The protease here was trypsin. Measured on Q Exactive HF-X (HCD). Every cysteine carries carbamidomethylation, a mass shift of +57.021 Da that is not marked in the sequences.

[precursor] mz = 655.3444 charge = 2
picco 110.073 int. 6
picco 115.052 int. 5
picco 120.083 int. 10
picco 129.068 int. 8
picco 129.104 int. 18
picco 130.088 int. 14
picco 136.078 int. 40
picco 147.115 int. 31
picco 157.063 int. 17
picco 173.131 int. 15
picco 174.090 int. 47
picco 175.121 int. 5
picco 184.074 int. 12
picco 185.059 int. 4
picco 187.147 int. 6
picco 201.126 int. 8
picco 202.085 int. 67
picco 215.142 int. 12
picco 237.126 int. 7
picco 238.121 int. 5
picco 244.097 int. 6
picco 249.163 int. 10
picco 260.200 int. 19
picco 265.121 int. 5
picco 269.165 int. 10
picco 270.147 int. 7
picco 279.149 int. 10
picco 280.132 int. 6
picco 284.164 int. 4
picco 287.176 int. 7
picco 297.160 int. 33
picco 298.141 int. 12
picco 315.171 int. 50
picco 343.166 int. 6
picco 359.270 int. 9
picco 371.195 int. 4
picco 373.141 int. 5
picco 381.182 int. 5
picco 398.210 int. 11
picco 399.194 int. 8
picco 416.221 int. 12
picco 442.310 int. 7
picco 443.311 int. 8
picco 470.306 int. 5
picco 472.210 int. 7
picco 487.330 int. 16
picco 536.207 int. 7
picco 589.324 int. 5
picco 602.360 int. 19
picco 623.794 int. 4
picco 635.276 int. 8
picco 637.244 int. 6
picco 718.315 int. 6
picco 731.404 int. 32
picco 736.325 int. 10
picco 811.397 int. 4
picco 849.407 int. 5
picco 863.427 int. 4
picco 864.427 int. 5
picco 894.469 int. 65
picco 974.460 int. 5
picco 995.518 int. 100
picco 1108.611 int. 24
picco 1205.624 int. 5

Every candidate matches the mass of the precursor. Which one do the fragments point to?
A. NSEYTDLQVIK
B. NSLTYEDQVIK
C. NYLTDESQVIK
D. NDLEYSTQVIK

Candidate B. The matched b and y ions number 5 for A, 11 for B, 5 for C and 7 for D.

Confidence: 0.99
Labelled peaks: 995.518 (y8); 202.085 (b2); 894.469 (y7); 315.171 (b3); 174.090 (a2); 136.078 (immonium Y); 297.160 (b3-H2O); 731.404 (y6); 147.115 (y1); 1108.611 (y9); 260.200 (y2); 602.360 (y5); 129.104 (y1-H2O); 487.330 (y4); 173.131 (internal SL-CO); 130.088 (y1-NH3); 416.221 (b4); 298.141 (b3-NH3); 215.142 (internal LT); 184.074 (b2-H2O); 398.210 (b4-H2O); 359.270 (y3); 399.194 (b4-NH3); 201.126 (internal SL); 287.176 (a3); 472.210 (internal EDQV); 237.126 (internal TY-CO); 536.207 (internal YEDQ); 187.147 (internal LT-CO); 244.097 (internal DQ); 343.166 (internal DQV); 265.121 (internal TY); 470.306 (y4-NH3); 373.141 (internal EDQ); 185.059 (b2-NH3)